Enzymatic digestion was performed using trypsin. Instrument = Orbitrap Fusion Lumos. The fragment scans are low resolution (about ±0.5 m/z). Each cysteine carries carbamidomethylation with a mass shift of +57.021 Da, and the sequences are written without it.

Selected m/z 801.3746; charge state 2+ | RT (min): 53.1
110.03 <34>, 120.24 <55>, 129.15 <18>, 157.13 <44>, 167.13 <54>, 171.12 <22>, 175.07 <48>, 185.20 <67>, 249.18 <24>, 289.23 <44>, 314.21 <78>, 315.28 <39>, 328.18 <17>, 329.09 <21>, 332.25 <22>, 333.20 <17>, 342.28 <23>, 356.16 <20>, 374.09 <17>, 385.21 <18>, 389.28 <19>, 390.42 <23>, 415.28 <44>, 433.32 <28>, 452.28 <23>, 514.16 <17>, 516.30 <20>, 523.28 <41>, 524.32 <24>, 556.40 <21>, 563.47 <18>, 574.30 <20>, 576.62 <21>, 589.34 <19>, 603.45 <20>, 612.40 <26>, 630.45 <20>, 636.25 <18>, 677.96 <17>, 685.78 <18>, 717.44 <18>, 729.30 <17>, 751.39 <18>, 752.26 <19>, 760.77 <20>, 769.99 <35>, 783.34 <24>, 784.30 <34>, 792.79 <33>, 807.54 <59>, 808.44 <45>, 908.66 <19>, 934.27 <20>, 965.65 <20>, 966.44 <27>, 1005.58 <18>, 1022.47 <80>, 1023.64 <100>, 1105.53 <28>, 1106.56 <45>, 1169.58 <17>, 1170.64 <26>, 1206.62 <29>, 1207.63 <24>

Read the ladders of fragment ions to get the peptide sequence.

Since the precursor at m/z 801.3746 has charge 2+, its neutral mass is 1600.735 Da.

With water plus a proton (19.018) as the starting point, the y ladder from the C-terminus reads:
y1 175.07: +156.05 = R
y2 289.23: +114.16 = N
y3 452.28: +163.05 = Y
y4 523.28: +71.00 = A
y5 636.25: +112.97 = L/I
y? 807.54: +171.29 = a gap that fits G + N (order open)
y? 908.66: +101.12 = T
y? 965.65: +56.99 = G
y? 1022.47: +56.82 = G
y? 1169.58: +147.11 = tentatively F, or M(+15.99)
What is left from the last y ion to MH+: 432.16 = a gap that this step does not resolve

b ions read from the N-terminal end; the starting point is a proton (1.007):
b2 185.20: +184.19 = a gap that fits A + L/I, or P + S (order open)
b3 332.25: +147.05 = F
b4 433.32: +101.07 = T
b? 966.44: +533.12 = a gap that this step does not resolve

Sequence with mass gaps: [184.19]FT[147.11]GGT[171.29]LAYNR. Read L as L or I.

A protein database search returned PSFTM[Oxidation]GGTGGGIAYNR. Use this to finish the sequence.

PS weighs 184.085, for the gap of 184.19.
M[Oxidation] weighs 147.035, for the gap of 147.11.
GGG weighs 171.064, for the gap of 171.29.
Calculated mass 1600.730 Da; observed 1600.735 Da.

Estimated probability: 0.99
Fragment matches:
- 120.24: imm F
- 157.13: a2
- 167.13: b2-H2O
- 175.07: y1
- 185.20: b2
- 289.23: y2
- 314.21: b3-H2O
- 332.25: b3
- 415.28: b4-H2O
- 433.32: b4
- 452.28: y3
- 523.28: y4
- 636.25: y5
- 792.79: prec-H2O^2
- 807.54: y8
- 908.66: y9
- 965.65: y10
- 966.44: b11
- 1005.58: y11-NH3
- 1022.47: y11
- 1169.58: y12